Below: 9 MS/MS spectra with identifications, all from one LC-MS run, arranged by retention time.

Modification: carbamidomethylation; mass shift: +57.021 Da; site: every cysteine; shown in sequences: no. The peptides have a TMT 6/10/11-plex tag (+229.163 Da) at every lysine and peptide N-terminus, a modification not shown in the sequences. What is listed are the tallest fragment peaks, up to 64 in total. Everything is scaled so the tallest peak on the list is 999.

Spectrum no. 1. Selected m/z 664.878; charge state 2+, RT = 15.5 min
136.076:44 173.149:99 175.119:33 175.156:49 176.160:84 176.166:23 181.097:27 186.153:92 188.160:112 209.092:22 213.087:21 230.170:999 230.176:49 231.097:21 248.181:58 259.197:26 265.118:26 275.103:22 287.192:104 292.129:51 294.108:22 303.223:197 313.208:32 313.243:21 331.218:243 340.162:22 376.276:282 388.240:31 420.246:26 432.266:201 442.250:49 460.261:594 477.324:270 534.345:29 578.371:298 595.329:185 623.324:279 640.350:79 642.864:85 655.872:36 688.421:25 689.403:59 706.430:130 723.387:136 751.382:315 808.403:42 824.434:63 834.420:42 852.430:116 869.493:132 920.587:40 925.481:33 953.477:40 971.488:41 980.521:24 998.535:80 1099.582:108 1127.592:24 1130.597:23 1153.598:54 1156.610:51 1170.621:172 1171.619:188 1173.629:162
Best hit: TEYQTTK (99%)
Molecular formula: C53[13C]8H99N11[15N]2O19
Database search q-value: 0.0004
Order taken from the database: none
Peak identities: {"136.076": "immonium Y", "230.170": "intact tag", "292.129": "internal YQ", "303.223": "a1", "331.218": "b1", "376.276": "y1", "432.266": "a2", "442.250": "b2-H2O", "460.261": "b2", "477.324": "y2", "578.371": "y3", "595.329": "a3", "623.324": "b3", "655.872": "prec-H2O 2+", "688.421": "y4-H2O", "689.403": "y4-NH3", "706.430": "y4", "723.387": "a4", "751.382": "b4", "824.434": "a5", "834.420": "b5-H2O", "852.430": "b5", "869.493": "y5", "925.481": "a6", "953.477": "b6", "980.521": "y6-H2O", "998.535": "y6"}

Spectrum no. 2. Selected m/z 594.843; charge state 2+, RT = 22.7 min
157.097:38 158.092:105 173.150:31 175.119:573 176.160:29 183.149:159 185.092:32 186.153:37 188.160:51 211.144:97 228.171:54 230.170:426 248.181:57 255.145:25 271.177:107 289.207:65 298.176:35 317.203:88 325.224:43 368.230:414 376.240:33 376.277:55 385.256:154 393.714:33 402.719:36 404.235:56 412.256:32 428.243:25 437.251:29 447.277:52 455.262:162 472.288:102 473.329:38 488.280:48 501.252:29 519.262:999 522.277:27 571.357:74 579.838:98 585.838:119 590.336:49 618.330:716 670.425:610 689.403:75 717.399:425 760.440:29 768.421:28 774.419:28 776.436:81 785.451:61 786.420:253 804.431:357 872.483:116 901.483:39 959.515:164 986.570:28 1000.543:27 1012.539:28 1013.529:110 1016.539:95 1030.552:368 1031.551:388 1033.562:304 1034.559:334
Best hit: SSDVVSPLR (99%)
Molecular formula: C48[13C]4H90N13[15N]O17
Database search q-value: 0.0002
Source protein: E3 ubiquitin-protein ligase listerin (Ltn1, F1M9Q3)
Protein's organism: Rattus norvegicus
Order taken from the database: none
Peak identities: {"157.097": "internal SP-CO", "158.092": "y1-NH3", "175.119": "y1", "183.149": "internal PL-CO", "185.092": "internal SP", "211.144": "internal PL", "230.170": "intact tag", "271.177": "y2-NH3", "289.207": "a1", "298.176": "internal SPL", "317.203": "b1", "368.230": "y3-NH3", "376.240": "a2", "385.256": "y3", "404.235": "b2", "455.262": "y4-NH3", "472.288": "y4", "501.252": "b3-H2O", "519.262": "b3", "571.357": "y5", "585.838": "prec-H2O 2+", "590.336": "a4", "618.330": "b4", "670.425": "y6", "689.403": "a5", "717.399": "b5", "768.421": "y7-NH3", "776.436": "a6", "785.451": "y7", "786.420": "b6-H2O", "804.431": "b6", "872.483": "y8", "901.483": "b7"}

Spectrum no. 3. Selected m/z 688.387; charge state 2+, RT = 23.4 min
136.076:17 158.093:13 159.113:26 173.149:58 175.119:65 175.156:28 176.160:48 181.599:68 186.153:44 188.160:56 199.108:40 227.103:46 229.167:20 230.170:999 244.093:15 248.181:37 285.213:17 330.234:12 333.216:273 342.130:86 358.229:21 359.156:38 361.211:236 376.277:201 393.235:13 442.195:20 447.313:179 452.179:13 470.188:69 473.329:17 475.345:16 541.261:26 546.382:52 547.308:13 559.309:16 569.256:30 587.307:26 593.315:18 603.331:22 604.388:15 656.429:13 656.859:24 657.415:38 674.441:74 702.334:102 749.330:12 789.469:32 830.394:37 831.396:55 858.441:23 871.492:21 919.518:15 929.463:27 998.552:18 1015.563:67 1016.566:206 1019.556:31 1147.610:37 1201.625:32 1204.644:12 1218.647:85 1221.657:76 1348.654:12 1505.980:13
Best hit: MPEDQVAK (99%)
Molecular formula: C54[13C]8H104N12[15N]2O18S
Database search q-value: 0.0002
Source protein: Neurofascin (Nfasc, P97685)
Protein's organism: Rattus norvegicus
Order taken from the database: P2-E3
Peak identities: {"230.170": "intact tag", "333.216": "a1", "342.130": "internal PED", "361.211": "b1", "376.277": "y1", "447.313": "y2", "470.188": "internal PEDQ", "546.382": "y3", "559.309": "a3", "569.256": "internal PEDQV", "587.307": "b3", "656.429": "y4-H2O", "657.415": "y4-NH3", "674.441": "y4", "702.334": "b4", "789.469": "y5", "830.394": "b5", "929.463": "b6", "1015.563": "y7"}

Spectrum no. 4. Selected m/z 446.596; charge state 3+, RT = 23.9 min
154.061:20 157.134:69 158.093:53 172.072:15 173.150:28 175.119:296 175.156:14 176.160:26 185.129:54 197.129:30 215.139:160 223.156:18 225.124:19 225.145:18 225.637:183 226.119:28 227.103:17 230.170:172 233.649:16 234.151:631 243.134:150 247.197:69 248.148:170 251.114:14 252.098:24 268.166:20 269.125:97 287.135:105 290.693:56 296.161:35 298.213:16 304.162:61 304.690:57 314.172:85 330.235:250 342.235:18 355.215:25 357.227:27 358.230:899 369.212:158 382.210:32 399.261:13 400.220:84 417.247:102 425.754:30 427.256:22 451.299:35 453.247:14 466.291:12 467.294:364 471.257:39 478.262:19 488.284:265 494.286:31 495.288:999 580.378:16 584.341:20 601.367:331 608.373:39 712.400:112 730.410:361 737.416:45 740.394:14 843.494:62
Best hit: QHIELALER (99%)
Molecular formula: C56[13C]4H101N16[15N]O17
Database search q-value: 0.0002
Source protein: MICOS complex subunit Mic60 (Immt, Q3KR86)
Protein's organism: Rattus norvegicus
Order taken from the database: none
Peak identities: {"157.134": "internal LA-CO", "158.093": "y1-NH3", "175.119": "y1", "185.129": "internal LA", "215.139": "internal IE-CO", "225.124": "internal IE-H2O", "230.170": "intact tag", "243.134": "internal IE", "248.148": "b2 2+", "287.135": "y2-NH3", "296.161": "internal ELA-H2O", "298.213": "internal LAL", "304.162": "y2", "304.690": "b3 2+", "314.172": "internal ELA", "330.235": "a1", "358.230": "b1", "369.212": "b4 2+", "400.220": "y3-NH3", "417.247": "y3", "425.754": "b5 2+", "427.256": "internal IELA", "467.294": "a2", "471.257": "y4-NH3", "478.262": "b2-NH3", "488.284": "y4", "495.288": "b2", "580.378": "a3", "584.341": "y5-NH3", "601.367": "y5", "608.373": "b3", "712.400": "y6-H2O", "730.410": "y6", "737.416": "b4", "843.494": "y7"}

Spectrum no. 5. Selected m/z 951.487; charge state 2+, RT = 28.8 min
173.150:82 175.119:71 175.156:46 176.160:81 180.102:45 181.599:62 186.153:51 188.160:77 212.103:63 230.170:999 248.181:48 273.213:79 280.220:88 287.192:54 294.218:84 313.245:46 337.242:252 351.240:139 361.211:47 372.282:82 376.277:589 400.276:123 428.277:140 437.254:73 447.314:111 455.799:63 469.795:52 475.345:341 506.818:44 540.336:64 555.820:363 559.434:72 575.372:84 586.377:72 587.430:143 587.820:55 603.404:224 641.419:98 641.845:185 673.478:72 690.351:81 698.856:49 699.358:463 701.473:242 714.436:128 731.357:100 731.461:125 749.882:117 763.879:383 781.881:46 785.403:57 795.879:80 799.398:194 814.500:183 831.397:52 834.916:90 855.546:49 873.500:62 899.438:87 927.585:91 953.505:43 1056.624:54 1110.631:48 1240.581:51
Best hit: MSGGQSGYELSEAK (90%)
Molecular formula: C75[13C]8H134N18[15N]2O28S
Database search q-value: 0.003
Source protein: WW and C2 domain containing 2 (Wwc2, D4AEJ5)
Protein's organism: Rattus norvegicus
Order taken from the database: S2-G3, G4-Q5, S6-E12
Peak identities: {"230.170": "intact tag", "361.211": "b1", "376.277": "y1", "447.314": "y2", "690.351": "b5", "699.358": "y11 2+"}

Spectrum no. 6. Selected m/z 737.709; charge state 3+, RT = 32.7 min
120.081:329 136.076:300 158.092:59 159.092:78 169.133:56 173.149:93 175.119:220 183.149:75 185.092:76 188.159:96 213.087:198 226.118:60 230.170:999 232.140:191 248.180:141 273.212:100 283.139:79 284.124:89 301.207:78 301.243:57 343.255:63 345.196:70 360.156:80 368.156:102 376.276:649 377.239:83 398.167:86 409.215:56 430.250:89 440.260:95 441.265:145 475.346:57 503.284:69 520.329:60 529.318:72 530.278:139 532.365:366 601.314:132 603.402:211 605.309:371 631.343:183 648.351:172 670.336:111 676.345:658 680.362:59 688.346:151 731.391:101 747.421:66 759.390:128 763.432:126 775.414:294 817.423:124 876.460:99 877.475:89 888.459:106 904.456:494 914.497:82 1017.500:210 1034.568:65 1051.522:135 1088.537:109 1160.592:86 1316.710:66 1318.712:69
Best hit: SSSNAVEFPDANCAGVK (99%)
Molecular formula: C88[13C]8H153N23[15N]2O32S
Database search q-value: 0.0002
Source protein: Leucine zipper protein 1 (Luzp1, Q9ESV1)
Protein's organism: Rattus norvegicus
Order taken from the database: S1-N4, P9-A11
Peak identities: {"120.081": "immonium F", "230.170": "intact tag", "284.124": "internal PDA", "360.156": "internal FPD", "376.276": "y1", "398.167": "internal PDAN", "475.346": "y2", "532.365": "y3", "603.402": "y4", "605.309": "b4", "648.351": "a5", "676.345": "b5", "747.421": "a6", "759.390": "y12-H2O 2+", "763.432": "y5", "775.414": "b6", "876.460": "a7", "877.475": "y6", "904.456": "b7", "1051.522": "b8", "1160.592": "y9"}

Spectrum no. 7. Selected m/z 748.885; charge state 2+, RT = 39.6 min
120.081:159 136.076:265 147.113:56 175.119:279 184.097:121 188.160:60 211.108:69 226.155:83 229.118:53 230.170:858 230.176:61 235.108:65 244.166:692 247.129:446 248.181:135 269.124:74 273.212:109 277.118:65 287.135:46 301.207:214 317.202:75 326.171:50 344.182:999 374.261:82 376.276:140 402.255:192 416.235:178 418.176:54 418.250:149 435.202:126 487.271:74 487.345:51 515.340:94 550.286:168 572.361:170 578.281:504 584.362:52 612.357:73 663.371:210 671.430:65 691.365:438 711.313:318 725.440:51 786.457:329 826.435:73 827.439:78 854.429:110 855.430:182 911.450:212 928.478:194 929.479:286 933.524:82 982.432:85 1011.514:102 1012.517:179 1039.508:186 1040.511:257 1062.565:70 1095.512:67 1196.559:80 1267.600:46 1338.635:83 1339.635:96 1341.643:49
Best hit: ATIGVDFEMER (99%)
Molecular formula: C62[13C]4H106N15[15N]O21S
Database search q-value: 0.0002
Order taken from the database: M9-E10
Peak identities: {"120.081": "immonium F", "175.119": "y1", "230.170": "intact tag", "273.212": "a1", "287.135": "y2-NH3", "301.207": "b1", "374.261": "a2", "402.255": "b2", "418.176": "y3-NH3", "435.202": "y3", "487.345": "a3", "515.340": "b3", "572.361": "b4", "671.430": "b5", "711.313": "y5", "786.457": "b6", "933.524": "b7", "982.432": "y8", "1062.565": "b8", "1095.512": "y9", "1196.559": "y10"}

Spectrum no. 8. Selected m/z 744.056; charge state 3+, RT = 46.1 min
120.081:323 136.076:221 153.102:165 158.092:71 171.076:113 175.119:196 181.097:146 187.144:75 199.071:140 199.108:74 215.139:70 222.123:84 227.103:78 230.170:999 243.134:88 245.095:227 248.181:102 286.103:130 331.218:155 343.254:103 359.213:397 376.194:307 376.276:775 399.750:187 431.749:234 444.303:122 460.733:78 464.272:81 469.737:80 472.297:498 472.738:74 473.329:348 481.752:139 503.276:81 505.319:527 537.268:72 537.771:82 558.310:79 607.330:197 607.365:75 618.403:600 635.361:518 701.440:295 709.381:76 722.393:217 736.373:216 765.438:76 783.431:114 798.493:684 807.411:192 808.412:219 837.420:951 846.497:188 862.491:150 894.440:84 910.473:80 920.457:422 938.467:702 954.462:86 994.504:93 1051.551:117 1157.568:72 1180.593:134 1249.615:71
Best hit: EIYSDTLESTPM[+15.9949]LEK (99%)
Molecular formula: C92[13C]8H162N18[15N]2O34S
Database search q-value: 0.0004
Source protein: Inositol polyphosphate-5-phosphatase A (Inpp5a, D3ZZX1)
Protein's organism: Rattus norvegicus
Order taken from the database: S9-T10
Peak identities: {"136.076": "immonium Y", "181.097": "internal TP-H2O", "187.144": "internal TL-CO", "199.108": "internal TP", "215.139": "internal TL", "230.170": "intact tag", "243.134": "internal LE", "245.095": "internal PM[+15.9949]", "331.218": "a1", "359.213": "b1", "376.276": "y1", "399.750": "y5-CH4SO 2+", "431.749": "y5 2+", "444.303": "a2", "472.297": "b2", "505.319": "y2", "607.365": "a3", "618.403": "y3", "635.361": "b3", "701.440": "y4-CH4SO", "722.393": "b4", "765.438": "y4", "798.493": "y5-CH4SO", "837.420": "b5", "862.491": "y5", "910.473": "a6", "920.457": "b6-H2O", "938.467": "b6", "1051.551": "b7", "1180.593": "b8", "1249.615": "b9-H2O"}
Likely also present: YVDEAHQYILEFDGGSR (3+), giving y1 175.119, y4 376.194, b3 607.330, b4 736.373, b5 807.411

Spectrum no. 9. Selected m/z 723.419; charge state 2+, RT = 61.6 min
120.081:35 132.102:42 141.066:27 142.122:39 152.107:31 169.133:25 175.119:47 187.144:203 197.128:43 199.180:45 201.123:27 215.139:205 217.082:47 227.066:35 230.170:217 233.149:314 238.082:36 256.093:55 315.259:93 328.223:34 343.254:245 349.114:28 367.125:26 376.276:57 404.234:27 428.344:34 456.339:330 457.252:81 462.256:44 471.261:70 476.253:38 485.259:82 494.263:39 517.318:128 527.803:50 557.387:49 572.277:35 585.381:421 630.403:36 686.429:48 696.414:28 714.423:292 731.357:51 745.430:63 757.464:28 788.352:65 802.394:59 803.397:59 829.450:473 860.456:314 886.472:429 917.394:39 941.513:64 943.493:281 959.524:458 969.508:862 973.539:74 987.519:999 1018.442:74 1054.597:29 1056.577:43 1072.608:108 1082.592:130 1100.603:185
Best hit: LLEEDGTIITL (99%)
Molecular formula: C62[13C]4H113N12[15N]O22
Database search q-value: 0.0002
Source protein: Par-6 (Partitioning defective 6) homolog beta (C. elegans) (Predicted) (Pard6b, A6JXM9)
Protein's organism: Rattus norvegicus
Order taken from the database: none
Peak identities: {"132.102": "y1", "215.139": "y2-H2O", "230.170": "intact tag", "233.149": "y2", "315.259": "a1", "328.223": "y3-H2O", "343.254": "b1", "428.344": "a2", "456.339": "b2", "557.387": "a3", "585.381": "b3", "686.429": "a4", "696.414": "b4-H2O", "714.423": "b4", "829.450": "b5", "886.472": "b6", "959.524": "a7", "969.508": "b7-H2O", "987.519": "b7", "1072.608": "a8", "1082.592": "b8-H2O", "1100.603": "b8"}
Likely also present: SSLLDDLLTESEDM[+15.9949]AQR (3+), giving y1 175.119, b2 404.234, b3 517.318, b4 630.403, b5 745.430, b6 860.456, b7 973.539

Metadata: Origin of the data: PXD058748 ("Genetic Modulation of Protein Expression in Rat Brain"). The sample analysed here came from Rattus norvegicus. The sample: material: whole brain. Enzymatic digestion was performed using trypsin. Acquisition details: instrument Orbitrap Fusion, fragmentation HCD.